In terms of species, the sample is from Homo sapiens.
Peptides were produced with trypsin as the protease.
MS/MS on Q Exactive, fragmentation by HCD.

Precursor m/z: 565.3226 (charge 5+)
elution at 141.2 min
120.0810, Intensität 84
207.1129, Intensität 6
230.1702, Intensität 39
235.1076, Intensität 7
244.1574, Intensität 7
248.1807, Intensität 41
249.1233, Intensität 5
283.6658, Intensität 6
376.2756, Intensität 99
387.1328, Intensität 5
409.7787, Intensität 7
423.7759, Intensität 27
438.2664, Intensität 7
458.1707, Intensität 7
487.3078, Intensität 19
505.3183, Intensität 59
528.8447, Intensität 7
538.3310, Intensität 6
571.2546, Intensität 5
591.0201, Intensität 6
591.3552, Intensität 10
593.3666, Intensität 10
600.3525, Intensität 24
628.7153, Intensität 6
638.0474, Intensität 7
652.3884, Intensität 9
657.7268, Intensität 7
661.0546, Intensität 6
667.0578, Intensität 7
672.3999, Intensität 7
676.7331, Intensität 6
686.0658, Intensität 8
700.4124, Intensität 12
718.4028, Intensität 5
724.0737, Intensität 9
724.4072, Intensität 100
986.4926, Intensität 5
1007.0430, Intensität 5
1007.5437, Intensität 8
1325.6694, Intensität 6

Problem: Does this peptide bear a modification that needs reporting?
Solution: Modified: yes (a TMT 6/10/11-plex tag on the N-terminus, a TMT 6/10/11-plex tag on K4 and a TMT 6/10/11-plex tag on K20).

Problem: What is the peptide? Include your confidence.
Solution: (tmt)-TTGK(tmt)PIEASIRGELSGDFEK(tmt)
How sure: secure

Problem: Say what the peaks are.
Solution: 724.4072 [b17³⁺]; 376.2756 [y1]; 120.0810 [imm(F)]; 505.3183 [y2]; 230.1702 [intact tag]; 423.7759 [b4²⁺]; 600.3525 [b13³⁺]; 487.3078 [y2-H2O]; 593.3666 [b7²⁺]; 652.3884 [y3]; 686.0658 [b16³⁺]; 528.8447 [b6²⁺]; 672.3999 [b9²⁺]; 244.1574 [y2-H2O²⁺]; 638.0474 [b14³⁺]; 667.0578 [b15³⁺]; 538.3310 [b11³⁺]